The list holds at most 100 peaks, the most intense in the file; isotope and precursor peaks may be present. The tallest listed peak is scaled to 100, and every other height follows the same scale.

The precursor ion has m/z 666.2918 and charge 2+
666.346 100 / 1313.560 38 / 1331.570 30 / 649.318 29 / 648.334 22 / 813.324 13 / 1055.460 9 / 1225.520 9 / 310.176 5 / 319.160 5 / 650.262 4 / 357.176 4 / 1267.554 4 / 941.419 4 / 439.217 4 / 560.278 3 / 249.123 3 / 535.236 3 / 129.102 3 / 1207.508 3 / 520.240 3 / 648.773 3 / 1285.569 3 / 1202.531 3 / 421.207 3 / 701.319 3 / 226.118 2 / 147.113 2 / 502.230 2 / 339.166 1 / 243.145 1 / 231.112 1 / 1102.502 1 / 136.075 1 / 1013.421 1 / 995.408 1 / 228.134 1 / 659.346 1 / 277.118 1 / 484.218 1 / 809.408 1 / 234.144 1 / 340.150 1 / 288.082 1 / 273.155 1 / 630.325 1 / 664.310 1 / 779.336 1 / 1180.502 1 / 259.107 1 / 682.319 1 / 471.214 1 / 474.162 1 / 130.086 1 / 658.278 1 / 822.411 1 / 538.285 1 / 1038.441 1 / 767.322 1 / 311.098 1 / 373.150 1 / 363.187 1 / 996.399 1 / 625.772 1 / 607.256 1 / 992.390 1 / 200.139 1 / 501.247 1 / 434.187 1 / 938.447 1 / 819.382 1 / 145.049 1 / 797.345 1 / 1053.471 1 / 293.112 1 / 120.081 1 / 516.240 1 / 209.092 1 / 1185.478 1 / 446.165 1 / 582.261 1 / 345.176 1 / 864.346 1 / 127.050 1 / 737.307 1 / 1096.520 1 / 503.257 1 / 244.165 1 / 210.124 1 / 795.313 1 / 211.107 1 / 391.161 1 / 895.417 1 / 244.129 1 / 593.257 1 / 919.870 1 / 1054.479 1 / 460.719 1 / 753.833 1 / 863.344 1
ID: EFNKYDTDGS[+27.9949]K
Certainty: moderate
Other candidates: none found
Observed mass: 1330.569 Da
Ion assignments: 120.081: imm(F) | 129.102: y1-H2O | 130.086: y1-NH3 | 136.075: imm(Y) | 147.113: y1 | 244.129: y2-H2O | 249.123: a2 | 259.107: b2-H2O | 277.118: b2 | 288.082: internal DGS[+27.9949] | 319.160: y3 | 373.150: b3-H2O | 391.161: b3 | 434.187: y4 | 471.214: y8(2+) | 501.247: b4-H2O | 502.230: b4-NH3 | 535.236: y5 | 593.257: y10-NH3(2+) | 650.262: y6 | 664.310: b5-H2O | 682.319: b5 | 779.336: b6-H2O | 795.313: y7-H2O | 797.345: b6 | 813.324: y7 | 941.419: y8 | 995.408: b8-H2O | 996.399: b8-NH3 | 1013.421: b8 | 1038.441: y9-NH3 | 1055.460: y9 | 1185.478: b10 | 1202.531: y10 | 1331.570: p

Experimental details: The sample comes from Mus musculus. enzyme=trypsin. For these measurements the instrument was Orbitrap Fusion Lumos. Fragment m/z values are singly charged equivalents where a charge could be assigned, and as recorded otherwise.